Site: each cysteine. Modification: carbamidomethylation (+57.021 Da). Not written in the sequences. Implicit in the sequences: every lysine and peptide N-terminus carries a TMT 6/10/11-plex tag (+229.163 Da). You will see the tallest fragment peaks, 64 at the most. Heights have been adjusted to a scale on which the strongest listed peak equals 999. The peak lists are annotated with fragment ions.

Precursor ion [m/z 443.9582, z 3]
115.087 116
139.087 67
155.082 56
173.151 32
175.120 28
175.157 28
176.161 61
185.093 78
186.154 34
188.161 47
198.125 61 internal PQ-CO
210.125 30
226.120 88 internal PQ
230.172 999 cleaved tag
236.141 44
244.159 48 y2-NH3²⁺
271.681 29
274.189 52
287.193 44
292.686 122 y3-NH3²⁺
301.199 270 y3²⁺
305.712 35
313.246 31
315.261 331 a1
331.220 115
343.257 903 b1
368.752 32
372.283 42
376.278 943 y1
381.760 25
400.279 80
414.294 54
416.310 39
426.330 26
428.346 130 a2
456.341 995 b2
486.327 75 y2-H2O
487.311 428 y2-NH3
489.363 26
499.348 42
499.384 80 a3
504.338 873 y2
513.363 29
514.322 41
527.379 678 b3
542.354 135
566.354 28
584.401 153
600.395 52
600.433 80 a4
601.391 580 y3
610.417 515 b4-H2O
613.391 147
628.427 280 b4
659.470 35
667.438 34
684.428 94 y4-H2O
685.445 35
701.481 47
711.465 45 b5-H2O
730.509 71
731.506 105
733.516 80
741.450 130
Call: LLATTPQK - confident, 99%
Modified residues: only the fixed ones; Share of listed intensity explained: 78%; Cleavages seen: 7 of 7; Protein match: DEAD/DEAH box helicase domain protein (Dhaf_3073, B8G035); Species: Desulfitobacterium hafniense; Measured neutral mass: 1328.853 Da; Order taken from the database: none

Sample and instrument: Material from Desulfitobacterium hafniense DCB-2 was analysed. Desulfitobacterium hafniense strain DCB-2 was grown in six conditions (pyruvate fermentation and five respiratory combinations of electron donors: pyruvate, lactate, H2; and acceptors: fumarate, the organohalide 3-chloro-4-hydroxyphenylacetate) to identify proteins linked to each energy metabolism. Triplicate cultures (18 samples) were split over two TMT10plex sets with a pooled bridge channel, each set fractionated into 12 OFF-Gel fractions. Conditions of this sample: strain: DCB-2; material: cells; extract: OFF-Gel peptide fraction; fraction: 12. Proteins were subjected to digestion with trypsin. Note that the data were acquired on Orbitrap Fusion Lumos with HCD fragmentation.